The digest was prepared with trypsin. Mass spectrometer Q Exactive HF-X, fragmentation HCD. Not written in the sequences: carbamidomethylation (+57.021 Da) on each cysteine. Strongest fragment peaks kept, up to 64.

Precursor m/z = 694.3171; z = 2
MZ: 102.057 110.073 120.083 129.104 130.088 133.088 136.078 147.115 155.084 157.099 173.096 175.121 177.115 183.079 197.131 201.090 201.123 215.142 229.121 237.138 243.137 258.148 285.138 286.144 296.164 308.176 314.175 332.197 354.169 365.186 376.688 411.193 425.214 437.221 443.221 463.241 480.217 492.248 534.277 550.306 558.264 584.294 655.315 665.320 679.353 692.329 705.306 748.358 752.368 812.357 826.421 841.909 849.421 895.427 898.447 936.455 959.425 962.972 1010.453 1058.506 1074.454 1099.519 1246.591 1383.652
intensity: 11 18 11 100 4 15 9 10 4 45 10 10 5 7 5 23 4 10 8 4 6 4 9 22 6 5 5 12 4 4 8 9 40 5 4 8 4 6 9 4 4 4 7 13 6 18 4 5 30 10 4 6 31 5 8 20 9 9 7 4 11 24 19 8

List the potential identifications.
EALDFM[Oxidation]MAMGQK
Assignment confidence: firm

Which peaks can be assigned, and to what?
102.057	a_1
120.083	imm F
129.104	y_1-H2O
130.088	y_1-NH3
147.115	y_1
173.096	a_2
183.079	b_2-H2O
201.090	b_2
258.148	y_2-NH3
296.164	b_3-H2O
314.175	b_3
332.197	y_3
411.193	b_4-H2O
463.241	y_4
480.217	y_8^2
534.277	y_5
558.264	b_5-H2O
665.320	y_6
705.306	b_6-H2O
748.358	y_7-CH4SO
812.357	y_7
895.427	y_8-CH4SO
959.425	y_8
1010.453	y_9-CH4SO
1074.454	y_9
Probable co-eluting peptide: GVEIEAVHFYSPPYTSER (3+, m/z 694.35): b_2 157.099, y_1 175.121, b_3 286.144, y_4 492.248, y_5 655.315, y_6 752.368, y_7 849.421, y_8 936.455, y_9 1099.519, y_10 1246.591, y_11 1383.652